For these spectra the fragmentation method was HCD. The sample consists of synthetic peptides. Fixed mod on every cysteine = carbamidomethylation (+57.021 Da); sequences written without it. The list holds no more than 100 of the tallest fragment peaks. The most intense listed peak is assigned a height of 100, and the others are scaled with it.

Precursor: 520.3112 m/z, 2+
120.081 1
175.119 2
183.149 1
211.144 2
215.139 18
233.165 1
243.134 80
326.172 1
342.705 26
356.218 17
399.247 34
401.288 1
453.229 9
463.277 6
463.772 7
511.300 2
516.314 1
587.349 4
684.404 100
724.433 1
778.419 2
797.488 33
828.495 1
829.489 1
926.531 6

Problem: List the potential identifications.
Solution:
1. LELPADLLR - confident

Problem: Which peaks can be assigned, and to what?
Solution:
175.12  y1
401.29  y3
516.31  y4
587.35  y5
684.40  y6
342.71  y6²⁺
797.49  y7
399.25  y7²⁺
926.53  y8
463.77  y8²⁺
243.13  b2
356.22  b3
215.14  a2
511.30  precursor-H2O²⁺
183.15  int LP-CO
211.14  int LP

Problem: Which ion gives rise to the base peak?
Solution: The peak at m/z 684.404 is y6: the last 6 residues (PADLLR), charge 1+.

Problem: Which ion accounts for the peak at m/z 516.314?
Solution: m/z 516.314: y4, the last 4 residues (DLLR), charge 1+.

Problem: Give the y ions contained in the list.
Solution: y1, y3, y4, y5, y6, y7 and y8.